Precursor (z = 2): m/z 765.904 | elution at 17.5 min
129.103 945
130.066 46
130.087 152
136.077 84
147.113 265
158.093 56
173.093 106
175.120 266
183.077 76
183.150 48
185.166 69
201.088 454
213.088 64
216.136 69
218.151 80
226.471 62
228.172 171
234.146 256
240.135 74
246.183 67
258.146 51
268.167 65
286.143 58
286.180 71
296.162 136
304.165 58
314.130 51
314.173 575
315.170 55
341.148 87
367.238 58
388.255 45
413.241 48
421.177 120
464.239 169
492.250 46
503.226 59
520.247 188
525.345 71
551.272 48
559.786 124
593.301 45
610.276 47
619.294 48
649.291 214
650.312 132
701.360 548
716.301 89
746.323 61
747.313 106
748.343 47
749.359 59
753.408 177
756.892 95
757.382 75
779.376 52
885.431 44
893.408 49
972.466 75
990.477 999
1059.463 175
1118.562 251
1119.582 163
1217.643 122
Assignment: EAIVKPNESVTESK
Probability: 0.99
Chemical formula: C65H111N17O25
Monoisotopic mass: 1529.7937 Da
Intensity explained: 57%
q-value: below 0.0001
Precursor neutral mass: 1529.793 Da
Peak assignments:
129.103 945 y1-H2O
130.066 46 unassigned
130.087 152 y1-NH3
136.077 84 unassigned
147.113 265 y1
158.093 56 unassigned
173.093 106 a2
175.120 266 unassigned
183.077 76 b2-H2O
183.150 48 unassigned
185.166 69 unassigned
201.088 454 b2
213.088 64 unassigned
216.136 69 y2-H2O
218.151 80 unassigned
226.471 62 unassigned
228.172 171 internal VK
234.146 256 y2
240.135 74 unassigned
246.183 67 unassigned
258.146 51 unassigned
268.167 65 unassigned
286.143 58 unassigned
286.180 71 a3
296.162 136 b3-H2O
304.165 58 unassigned
314.130 51 unassigned
314.173 575 b3
315.170 55 unassigned
341.148 87 internal PNE
367.238 58 unassigned
388.255 45 unassigned
413.241 48 b4
421.177 120 unassigned
464.239 169 y4
492.250 46 unassigned
503.226 59 unassigned
520.247 188 unassigned
525.345 71 unassigned
551.272 48 y10-NH3++
559.786 124 y10++
593.301 45 unassigned
610.276 47 unassigned
619.294 48 unassigned
649.291 214 unassigned
650.312 132 unassigned
701.360 548 unassigned
716.301 89 unassigned
746.323 61 unassigned
747.313 106 unassigned
748.343 47 unassigned
749.359 59 unassigned
753.408 177 unassigned
756.892 95 unassigned
757.382 75 unassigned
779.376 52 y7
885.431 44 unassigned
893.408 49 unassigned
972.466 75 y9-H2O
990.477 999 y9
1059.463 175 unassigned
1118.562 251 y10
1119.582 163 unassigned
1217.643 122 y11

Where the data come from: The digesting enzyme was trypsin. Fragmentation was done with HCD.